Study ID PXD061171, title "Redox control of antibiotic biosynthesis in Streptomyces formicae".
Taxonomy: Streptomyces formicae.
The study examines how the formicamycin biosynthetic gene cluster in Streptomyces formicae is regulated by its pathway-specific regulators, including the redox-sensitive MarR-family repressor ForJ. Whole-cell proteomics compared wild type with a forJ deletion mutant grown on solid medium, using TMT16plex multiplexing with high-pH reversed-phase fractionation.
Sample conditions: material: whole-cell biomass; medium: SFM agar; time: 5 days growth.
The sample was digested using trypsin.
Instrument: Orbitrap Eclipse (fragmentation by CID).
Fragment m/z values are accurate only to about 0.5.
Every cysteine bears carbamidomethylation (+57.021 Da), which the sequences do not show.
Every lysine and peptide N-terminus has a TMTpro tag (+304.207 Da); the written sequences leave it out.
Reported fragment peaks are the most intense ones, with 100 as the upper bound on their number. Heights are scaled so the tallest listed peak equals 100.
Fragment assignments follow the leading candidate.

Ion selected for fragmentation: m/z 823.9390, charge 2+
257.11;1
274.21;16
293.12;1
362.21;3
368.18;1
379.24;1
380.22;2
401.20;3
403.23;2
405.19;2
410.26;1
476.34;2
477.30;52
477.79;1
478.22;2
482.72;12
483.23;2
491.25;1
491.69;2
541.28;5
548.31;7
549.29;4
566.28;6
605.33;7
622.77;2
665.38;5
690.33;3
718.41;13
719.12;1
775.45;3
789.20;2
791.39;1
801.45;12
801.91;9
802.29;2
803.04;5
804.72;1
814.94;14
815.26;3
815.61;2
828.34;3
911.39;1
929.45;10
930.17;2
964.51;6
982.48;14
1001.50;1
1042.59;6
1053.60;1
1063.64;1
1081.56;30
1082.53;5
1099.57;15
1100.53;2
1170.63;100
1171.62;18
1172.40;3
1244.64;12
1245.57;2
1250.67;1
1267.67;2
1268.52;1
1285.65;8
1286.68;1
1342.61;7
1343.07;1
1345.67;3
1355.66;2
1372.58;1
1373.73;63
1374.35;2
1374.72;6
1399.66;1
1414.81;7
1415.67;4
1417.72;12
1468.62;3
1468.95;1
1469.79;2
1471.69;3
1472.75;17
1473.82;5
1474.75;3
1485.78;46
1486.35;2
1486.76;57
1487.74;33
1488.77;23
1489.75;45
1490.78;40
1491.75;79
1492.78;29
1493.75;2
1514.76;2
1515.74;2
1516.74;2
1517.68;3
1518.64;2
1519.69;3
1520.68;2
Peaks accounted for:
274.21,y2
403.23,y3
566.28,y4
665.38,y5
828.34,y6
929.45,y7
1042.59,y8
1099.57,y9
1170.63,y10
1285.65,y11
362.21,b1
477.30,b2
605.33,b4
718.41,b5
982.48,b7
1081.56,b8
1244.64,b9
1373.73,b10
1472.75,b11
1267.67,y11-H2O
801.45,b6-H2O
964.51,b7-H2O
690.33,a5
1345.67,a10
814.94,precursor-H2O++
1100.53,y9 M+1
1171.62,y10 M+1
1245.57,b9 M+1
1268.52,y11-H2O M+1
1286.68,y11 M+1
1473.82,b11 M+1
Candidate: GDAGLTYVYEVR (secure, 99%)
PTMs: only the fixed ones
Precursor error: -0.1 ppm
Intensity explained: 46%
Cleavages seen: 11 of 11
Source protein: Ring canal kelch-like protein (KY5_0169, A0A291Q108)
Species: Streptomyces formicae
Precursor neutral mass: 1645.863 Da